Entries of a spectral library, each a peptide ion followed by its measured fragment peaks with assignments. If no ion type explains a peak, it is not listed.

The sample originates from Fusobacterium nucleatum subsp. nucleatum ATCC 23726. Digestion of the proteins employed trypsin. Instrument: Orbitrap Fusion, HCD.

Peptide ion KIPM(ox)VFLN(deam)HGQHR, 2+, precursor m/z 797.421
[634.32, 100] y5;[749.35, 44] y6;[677.33, 35] y11^2 iso1;[245.09, 34] internal PM(ox);
[644.83, 34] y11-CH4SO^2;[676.83, 32] y11^2;[344.16, 25] internal PM(ox)V;[1009.50, 24] y8;
[862.43, 23] y7;[1108.57, 19] y9;[497.26, 16] y4;[1288.66, 15] y11-CH4SO;
[175.12, 14] y1;[491.23, 12] internal PM(ox)VF;[719.34, 9] internal PM(ox)VFLN(deam);[617.29, 6] y5-NH3;
[505.25, 6] y8^2;[1352.65, 6] y11;[604.32, 5] internal PM(ox)VFL;[312.18, 5] y2;
[554.79, 4] y9^2;[217.10, 3] internal PM(ox)-CO
Conf.: secure

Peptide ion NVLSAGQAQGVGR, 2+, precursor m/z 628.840
[186.12, 100] a2;[930.48, 83] y10;[214.12, 65] b2;[1043.56, 57] y11;
[772.41, 49] y8;[843.45, 40] y9;[175.12, 22] y1;[327.20, 21] b3;
[587.33, 16] y6;[232.14, 14] y2;[201.12, 8] internal LS
Conf.: secure

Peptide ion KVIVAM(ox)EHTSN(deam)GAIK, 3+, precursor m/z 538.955
[147.11, 100] y1;[588.27, 48] y11^2;[691.36, 39] y7;[694.35, 37] y13^2;
[388.25, 36] y4;[556.27, 31] y11-CH4SO^2;[211.14, 26] b2-NH3;[606.31, 22] y12-CH4SO^2 iso1;
[638.30, 20] y12^2 iso1;[260.20, 20] y2;[503.28, 20] y5;[605.80, 18] y12-CH4SO^2;
[637.80, 18] y12^2;[228.17, 15] b2
Conf.: secure